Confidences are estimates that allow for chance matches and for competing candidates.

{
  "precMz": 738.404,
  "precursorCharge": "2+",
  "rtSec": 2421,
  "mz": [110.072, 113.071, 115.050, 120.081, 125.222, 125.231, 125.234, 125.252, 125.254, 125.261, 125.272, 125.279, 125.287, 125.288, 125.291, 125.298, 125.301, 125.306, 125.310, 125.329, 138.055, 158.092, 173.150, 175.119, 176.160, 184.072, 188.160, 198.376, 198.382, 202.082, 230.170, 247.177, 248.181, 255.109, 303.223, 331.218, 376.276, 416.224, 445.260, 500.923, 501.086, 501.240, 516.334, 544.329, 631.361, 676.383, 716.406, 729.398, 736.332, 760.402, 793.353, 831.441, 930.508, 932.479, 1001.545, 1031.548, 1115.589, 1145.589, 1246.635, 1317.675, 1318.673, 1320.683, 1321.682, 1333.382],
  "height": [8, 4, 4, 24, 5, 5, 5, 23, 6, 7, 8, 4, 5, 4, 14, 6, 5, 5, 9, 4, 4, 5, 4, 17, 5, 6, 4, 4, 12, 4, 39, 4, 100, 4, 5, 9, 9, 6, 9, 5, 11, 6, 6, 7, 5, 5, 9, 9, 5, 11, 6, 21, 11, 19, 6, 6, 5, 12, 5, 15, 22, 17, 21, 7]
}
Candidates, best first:
1) [+229.1629]-TNVSEAVANSVR	secure, 99%
Modifications: a TMT 6/10/11-plex tag on the N-terminus
Elemental formula: C58[13C]4H107N18[15N]O22
Monoisotopic mass: 1474.7943 Da
Matched intensity: 32%
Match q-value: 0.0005
Observed mass: 1474.793 Da
Stretches of unproven order: S10-V11
Identified fragments: 230.170 is intact tag | 831.441 is b6 | 932.479 is y9 | 175.119 is y1 | 1145.589 is y11 | 760.402 is b5 | 930.508 is b7 | 716.406 is y7 | 729.398 is precursor-H2O²⁺ | 331.218 is b1 | 445.260 is b2 | 544.329 is b3 | 1001.545 is b8 | 1031.548 is y10 | 516.334 is a3 | 303.223 is a1 | 631.361 is b4 | 1115.589 is b9 | 158.092 is y1-NH3

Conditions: This sample is of Gadus morhua origin. Recorded for this sample: material: liver. Digestion: trypsin. Run on Q Exactive, fragmented with HCD.